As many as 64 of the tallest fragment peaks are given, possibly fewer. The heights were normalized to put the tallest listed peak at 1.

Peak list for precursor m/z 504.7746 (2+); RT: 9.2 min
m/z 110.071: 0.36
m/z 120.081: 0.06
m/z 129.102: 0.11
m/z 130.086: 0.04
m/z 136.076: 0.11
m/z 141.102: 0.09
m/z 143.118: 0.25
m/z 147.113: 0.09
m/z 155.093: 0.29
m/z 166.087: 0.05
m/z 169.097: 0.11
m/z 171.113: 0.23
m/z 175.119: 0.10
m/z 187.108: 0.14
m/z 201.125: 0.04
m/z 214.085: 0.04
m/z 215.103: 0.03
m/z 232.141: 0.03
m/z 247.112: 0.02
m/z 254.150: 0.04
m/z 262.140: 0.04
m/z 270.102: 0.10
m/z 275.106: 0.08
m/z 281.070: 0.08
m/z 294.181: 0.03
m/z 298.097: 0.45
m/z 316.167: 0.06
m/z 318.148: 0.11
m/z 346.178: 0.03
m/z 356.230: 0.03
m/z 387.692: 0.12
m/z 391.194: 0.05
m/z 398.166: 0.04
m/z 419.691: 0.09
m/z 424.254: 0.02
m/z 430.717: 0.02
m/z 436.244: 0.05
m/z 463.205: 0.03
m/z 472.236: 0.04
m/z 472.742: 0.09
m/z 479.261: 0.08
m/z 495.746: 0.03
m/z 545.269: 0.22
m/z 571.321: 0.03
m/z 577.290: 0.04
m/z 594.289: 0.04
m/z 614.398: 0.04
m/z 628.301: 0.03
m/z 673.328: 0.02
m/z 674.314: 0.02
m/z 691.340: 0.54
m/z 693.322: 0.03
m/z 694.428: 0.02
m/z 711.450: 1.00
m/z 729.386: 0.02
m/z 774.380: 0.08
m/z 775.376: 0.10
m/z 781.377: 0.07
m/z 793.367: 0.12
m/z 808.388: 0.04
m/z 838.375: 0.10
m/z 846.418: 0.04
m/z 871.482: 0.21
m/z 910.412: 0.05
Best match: HC(cam)PGAVVLR
How sure: 0.99
Modifications: carbamidomethylation on C2
Elemental formula: C43H73N15O11S
Theoretical neutral mass: 1007.5335 Da
Intensity explained: 35%
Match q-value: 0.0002
Order taken from the database: G4-L8
Annotated peaks:
110.07 immonium H
175.12 y1
270.10 a2
298.10 b2
356.23 y7(2+)
424.25 internal PGAVV
436.24 y8(2+)
614.40 y6
694.43 y7-17
711.45 y7
871.48 y8
Probably co-isolated: AVM(ox)PDGQFK [z=2] - y1 147.11, b2 171.11, y2 294.18, b3 318.15, y4 479.26, y5 594.29, y6 691.34, y7 838.38

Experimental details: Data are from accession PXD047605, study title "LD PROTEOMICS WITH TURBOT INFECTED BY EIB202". organism=Scophthalmus maximus. Conditions of this sample: material: liver lipid droplets; time: 48 hours post-injection; treatment: PBS injection (control). The protease used was trypsin. Instrument = Q Exactive HF; fragmentation = HCD.